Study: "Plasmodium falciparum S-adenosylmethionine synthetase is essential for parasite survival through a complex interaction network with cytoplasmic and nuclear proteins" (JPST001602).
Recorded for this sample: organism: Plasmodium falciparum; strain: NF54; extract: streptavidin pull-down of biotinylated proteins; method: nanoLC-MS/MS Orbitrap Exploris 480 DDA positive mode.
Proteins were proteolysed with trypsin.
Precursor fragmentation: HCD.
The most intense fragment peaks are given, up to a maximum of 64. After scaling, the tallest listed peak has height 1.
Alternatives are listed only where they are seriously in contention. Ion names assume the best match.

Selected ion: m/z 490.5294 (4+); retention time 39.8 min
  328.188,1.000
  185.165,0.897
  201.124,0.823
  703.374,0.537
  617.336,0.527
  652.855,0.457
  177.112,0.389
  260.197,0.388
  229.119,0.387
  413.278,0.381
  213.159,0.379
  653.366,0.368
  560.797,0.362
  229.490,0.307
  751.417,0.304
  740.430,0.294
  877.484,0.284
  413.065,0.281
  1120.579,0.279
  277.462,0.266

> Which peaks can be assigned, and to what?
  260.20 y2 +IK
  740.43 y6
  877.48 y7 +H
  1120.58 y9 +NE
  560.80 y9 2+
  617.34 y10 2+ +L
  652.86 y11 2+ +A
  703.37 y12 2+ +T
  213.16 b2 +LV
  328.19 b3 +D
  751.42 y13-NH3 2+
  185.17 a2
  201.12 int(DL-CO)
  229.12 int(DL)

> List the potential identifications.
LVDLLTALNEHIEHTIK (confidence 99%)

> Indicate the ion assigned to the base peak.
Identity of m/z 328.188: b3 - the first 3 residues (LVD), charge 1+.

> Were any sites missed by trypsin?
Zero.